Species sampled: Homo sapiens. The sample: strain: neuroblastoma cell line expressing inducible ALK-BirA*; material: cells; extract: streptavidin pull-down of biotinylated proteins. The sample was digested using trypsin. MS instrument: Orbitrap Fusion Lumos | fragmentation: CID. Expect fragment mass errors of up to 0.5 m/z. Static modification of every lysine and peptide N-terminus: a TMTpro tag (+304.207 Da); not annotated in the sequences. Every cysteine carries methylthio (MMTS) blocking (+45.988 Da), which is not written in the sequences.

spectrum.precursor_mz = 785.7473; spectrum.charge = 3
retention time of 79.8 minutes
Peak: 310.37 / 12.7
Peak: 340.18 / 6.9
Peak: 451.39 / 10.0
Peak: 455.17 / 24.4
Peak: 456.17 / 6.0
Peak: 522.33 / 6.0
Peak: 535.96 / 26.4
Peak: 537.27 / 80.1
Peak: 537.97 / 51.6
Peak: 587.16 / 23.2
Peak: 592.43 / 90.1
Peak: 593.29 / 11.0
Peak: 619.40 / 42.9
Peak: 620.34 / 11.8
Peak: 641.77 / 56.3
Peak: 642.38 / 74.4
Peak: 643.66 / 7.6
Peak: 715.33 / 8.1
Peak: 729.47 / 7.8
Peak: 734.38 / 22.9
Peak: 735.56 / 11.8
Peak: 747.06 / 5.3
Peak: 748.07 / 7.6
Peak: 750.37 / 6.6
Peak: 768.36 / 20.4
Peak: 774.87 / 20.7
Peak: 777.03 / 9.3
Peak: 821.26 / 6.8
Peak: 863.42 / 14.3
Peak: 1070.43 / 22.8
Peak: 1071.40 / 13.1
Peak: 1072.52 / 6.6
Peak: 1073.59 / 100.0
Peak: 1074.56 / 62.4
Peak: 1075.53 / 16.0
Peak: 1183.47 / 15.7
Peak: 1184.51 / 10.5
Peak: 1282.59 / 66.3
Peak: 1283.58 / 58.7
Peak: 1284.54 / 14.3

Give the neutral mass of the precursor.
Applying (m/z − 1.00728) × 3 yields 2354.220 Da.

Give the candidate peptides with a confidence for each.
SDDDGFEIVPIEDPAK
Chance of being right: 99%

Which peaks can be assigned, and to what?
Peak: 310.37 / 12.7 [y3++]
Peak: 340.18 / 6.9 [?]
Peak: 451.39 / 10.0 [y1+]
Peak: 455.17 / 24.4 [?]
Peak: 456.17 / 6.0 [?]
Peak: 522.33 / 6.0 [y2+]
Peak: 535.96 / 26.4 [?]
Peak: 537.27 / 80.1 [y7++]
Peak: 537.97 / 51.6 [?]
Peak: 587.16 / 23.2 [y8++]
Peak: 592.43 / 90.1 [b8++]
Peak: 593.29 / 11.0 [?]
Peak: 619.40 / 42.9 [y3+]
Peak: 620.34 / 11.8 [y3+ iso1]
Peak: 641.77 / 56.3 [b9++]
Peak: 642.38 / 74.4 [?]
Peak: 643.66 / 7.6 [y9++]
Peak: 715.33 / 8.1 [?]
Peak: 729.47 / 7.8 [?]
Peak: 734.38 / 22.9 [y4+]
Peak: 735.56 / 11.8 [y4+ iso1]
Peak: 747.06 / 5.3 [b11++]
Peak: 748.07 / 7.6 [?]
Peak: 750.37 / 6.6 [?]
Peak: 768.36 / 20.4 [?]
Peak: 774.87 / 20.7 [?]
Peak: 777.03 / 9.3 [?]
Peak: 821.26 / 6.8 [?]
Peak: 863.42 / 14.3 [y5+]
Peak: 1070.43 / 22.8 [b7+]
Peak: 1071.40 / 13.1 [b7+ iso1]
Peak: 1072.52 / 6.6 [?]
Peak: 1073.59 / 100.0 [y7+]
Peak: 1074.56 / 62.4 [y7+ iso1]
Peak: 1075.53 / 16.0 [?]
Peak: 1183.47 / 15.7 [b8+]
Peak: 1184.51 / 10.5 [b8+ iso1]
Peak: 1282.59 / 66.3 [b9+]
Peak: 1283.58 / 58.7 [b9+ iso1]
Peak: 1284.54 / 14.3 [?]

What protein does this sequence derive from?
pre-rRNA 2'-O-ribose RNA methyltransferase FTSJ3 (FTSJ3, Q8IY81), residues 644 to 659.